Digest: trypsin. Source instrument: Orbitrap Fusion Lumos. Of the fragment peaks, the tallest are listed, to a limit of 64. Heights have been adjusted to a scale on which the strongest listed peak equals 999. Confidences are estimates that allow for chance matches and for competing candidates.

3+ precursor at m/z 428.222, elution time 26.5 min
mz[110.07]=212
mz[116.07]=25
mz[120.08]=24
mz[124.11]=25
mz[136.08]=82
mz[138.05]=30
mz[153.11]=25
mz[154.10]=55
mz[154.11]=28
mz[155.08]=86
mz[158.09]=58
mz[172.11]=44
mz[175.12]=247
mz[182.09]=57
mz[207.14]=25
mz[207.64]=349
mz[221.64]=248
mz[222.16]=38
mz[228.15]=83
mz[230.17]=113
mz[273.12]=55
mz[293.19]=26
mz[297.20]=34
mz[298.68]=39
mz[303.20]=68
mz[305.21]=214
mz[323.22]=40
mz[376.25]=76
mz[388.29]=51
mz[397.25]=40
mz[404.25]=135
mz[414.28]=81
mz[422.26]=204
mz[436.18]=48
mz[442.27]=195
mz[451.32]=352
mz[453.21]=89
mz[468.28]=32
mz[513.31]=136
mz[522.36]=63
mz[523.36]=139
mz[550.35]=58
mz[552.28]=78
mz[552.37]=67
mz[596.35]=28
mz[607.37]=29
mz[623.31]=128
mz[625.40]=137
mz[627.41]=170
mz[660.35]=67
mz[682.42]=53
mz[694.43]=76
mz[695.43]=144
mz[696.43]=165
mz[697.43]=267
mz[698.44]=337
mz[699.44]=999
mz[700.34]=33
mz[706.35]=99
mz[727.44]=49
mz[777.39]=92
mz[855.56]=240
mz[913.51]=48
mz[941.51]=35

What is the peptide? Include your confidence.
(tmtpro)-HAM(ox)AVYDR
P(correct): 0.99

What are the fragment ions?
mz,ion
175.12,y(1)
453.21,y(3)
552.28,y(4)
623.31,y(5)
442.27,b(1)
221.64,b(1)++
513.31,b(2)
660.35,b(3)
158.09,y(1)-NH3
273.12,y(2)-NH3
436.18,y(3)-NH3
706.35,y(6)-CH4SO
777.39,y(7)-CH4SO
596.35,b(3)-CH4SO
414.28,a(1)
110.07,imm. H
136.08,imm. Y
305.21,tag ion

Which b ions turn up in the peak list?
b1, b2 and b3.

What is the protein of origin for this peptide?
Pre-mRNA-splicing factor SYF1 (Xab2, Q9DCD2), residues 611 to 618.

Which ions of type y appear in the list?
y1, y3, y4 and y5.